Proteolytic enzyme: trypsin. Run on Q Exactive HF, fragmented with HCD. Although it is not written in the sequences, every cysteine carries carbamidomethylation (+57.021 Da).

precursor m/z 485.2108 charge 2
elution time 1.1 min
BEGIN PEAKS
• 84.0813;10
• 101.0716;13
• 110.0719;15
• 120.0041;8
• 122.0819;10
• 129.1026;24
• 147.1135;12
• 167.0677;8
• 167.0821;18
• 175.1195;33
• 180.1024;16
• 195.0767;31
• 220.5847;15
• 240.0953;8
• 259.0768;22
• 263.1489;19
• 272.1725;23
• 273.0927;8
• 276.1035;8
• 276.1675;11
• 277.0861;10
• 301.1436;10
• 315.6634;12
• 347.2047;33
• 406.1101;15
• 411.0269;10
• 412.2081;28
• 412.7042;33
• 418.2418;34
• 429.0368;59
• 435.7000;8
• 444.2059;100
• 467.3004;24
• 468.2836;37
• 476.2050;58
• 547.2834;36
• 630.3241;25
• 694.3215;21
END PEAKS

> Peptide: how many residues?
8 amino acid residues.

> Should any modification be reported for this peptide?
Yes, specifically oxidation on M2 and oxidation on M3.

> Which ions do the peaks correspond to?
{"175.12": "y1+", "276.17": "y2+", "347.20": "y3+", "418.24": "y4+", "547.28": "y5+", "694.32": "y6+", "276.10": "b2+", "630.32": "y6-CH4SO+", "259.08": "b2-NH3+", "406.11": "b3-NH3+", "101.07": "a1+", "476.21": "p-H2O++"}

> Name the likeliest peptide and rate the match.
QM(ox)M(ox)EAATR
P(correct): 0.99

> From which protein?
U4/U6 small nuclear ribonucleoprotein Prp3 (PRPF3, O43395), residues 144 to 151.